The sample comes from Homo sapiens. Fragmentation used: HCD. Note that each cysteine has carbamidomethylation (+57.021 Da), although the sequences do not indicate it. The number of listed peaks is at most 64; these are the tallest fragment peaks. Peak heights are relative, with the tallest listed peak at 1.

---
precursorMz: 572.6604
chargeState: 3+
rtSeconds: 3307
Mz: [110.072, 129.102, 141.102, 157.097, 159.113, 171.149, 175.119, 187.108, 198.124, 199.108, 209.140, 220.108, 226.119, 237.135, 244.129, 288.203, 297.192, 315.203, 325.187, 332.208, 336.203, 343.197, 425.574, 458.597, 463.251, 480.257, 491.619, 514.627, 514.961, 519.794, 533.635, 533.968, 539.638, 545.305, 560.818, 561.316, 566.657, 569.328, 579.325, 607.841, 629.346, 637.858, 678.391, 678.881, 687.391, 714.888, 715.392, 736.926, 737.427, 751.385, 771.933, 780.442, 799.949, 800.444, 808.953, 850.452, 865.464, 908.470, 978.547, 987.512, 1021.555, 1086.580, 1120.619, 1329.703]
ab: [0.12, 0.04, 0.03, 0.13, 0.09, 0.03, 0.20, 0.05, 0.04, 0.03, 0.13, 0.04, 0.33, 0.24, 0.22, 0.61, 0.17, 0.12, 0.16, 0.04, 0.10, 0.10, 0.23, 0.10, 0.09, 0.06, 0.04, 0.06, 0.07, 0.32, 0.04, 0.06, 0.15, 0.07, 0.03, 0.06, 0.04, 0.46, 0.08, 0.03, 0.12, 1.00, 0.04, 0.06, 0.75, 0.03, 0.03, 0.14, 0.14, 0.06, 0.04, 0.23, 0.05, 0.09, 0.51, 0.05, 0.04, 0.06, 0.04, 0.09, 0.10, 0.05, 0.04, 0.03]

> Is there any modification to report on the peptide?
No.

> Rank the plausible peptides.
VGSVVHVLSHRQELR, probability 0.99

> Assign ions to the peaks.
y1: 175.119
y2: 288.203
y4: 545.305
y7++: 463.251
y8++: 519.794
y9++: 569.328
y10++: 637.858
y11++: 687.391
y12++: 736.926
y12+++: 491.619
y13++: 780.442
y14++: 808.953
y14+++: 539.638
b2: 157.097
b3: 244.129
b4: 343.197
b6: 579.325
b7: 678.391
b13++: 714.888
y7-NH3: 908.470
y8-NH3: 1021.555
y9-NH3: 1120.619
y9-NH3++: 560.818
y10-NH3++: 629.346
y11-NH3++: 678.881
y13-NH3++: 771.933
y14-H2O++: 799.949
y14-NH3++: 800.444
b3-H2O: 226.119
b4-H2O: 325.187
b6-H2O: 561.316
a2: 129.102
a4: 315.203
precursor-H2O+++: 566.657
internal SV-CO: 159.113
internal SV: 187.108
internal VH-CO: 209.140
internal VH: 237.135
internal VVH: 336.203
immonium H: 110.072
b13++ iso1: 715.392
y12++ iso1: 737.427